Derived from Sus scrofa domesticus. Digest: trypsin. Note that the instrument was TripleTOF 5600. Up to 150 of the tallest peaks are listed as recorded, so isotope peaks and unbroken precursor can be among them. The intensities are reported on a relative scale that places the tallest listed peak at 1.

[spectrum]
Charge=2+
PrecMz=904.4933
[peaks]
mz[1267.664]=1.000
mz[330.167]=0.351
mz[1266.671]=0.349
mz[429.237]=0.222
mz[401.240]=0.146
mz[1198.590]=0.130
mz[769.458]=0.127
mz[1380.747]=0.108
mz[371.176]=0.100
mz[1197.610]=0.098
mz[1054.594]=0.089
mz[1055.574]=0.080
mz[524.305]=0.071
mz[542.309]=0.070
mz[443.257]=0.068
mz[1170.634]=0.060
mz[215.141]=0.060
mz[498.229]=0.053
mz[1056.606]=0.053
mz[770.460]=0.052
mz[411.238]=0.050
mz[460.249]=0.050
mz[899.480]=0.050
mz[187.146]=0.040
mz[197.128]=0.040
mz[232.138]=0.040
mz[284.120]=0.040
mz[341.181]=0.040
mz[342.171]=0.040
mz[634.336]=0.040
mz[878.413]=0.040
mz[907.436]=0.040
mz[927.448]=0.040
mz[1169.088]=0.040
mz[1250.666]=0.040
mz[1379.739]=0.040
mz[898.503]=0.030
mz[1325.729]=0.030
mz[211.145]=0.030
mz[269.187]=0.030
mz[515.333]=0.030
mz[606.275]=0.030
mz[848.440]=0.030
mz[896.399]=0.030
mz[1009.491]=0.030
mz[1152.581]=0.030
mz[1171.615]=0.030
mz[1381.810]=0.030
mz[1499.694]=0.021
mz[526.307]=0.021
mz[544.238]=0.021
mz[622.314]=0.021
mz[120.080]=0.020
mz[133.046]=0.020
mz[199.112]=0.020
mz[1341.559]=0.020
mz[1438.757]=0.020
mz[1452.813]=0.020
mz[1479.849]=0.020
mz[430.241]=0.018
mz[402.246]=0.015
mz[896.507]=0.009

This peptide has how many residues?
A total of 17 residues.

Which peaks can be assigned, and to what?
y2+: 232.138
y4+: 460.249
y7+: 769.458
y8+: 898.503
y10+: 1054.594
y12+: 1266.671
y13+: 1379.739
b2+: 215.141
b3+: 330.167
b4+: 429.237
b5+: 542.309
y11-NH3+: 1152.581
b2-H2O+: 197.128
b5-H2O+: 524.305
a2+: 187.146
a4+: 401.240
a4+ isotope: 402.246
b4+ isotope: 430.241
y7+ isotope: 770.460

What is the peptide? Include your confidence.
TLDVLPDGVEPLVVEGR
Assignment confidence: high, 99%
Alternative assignments: n/a

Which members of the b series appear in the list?
b2, b3, b4 and b5.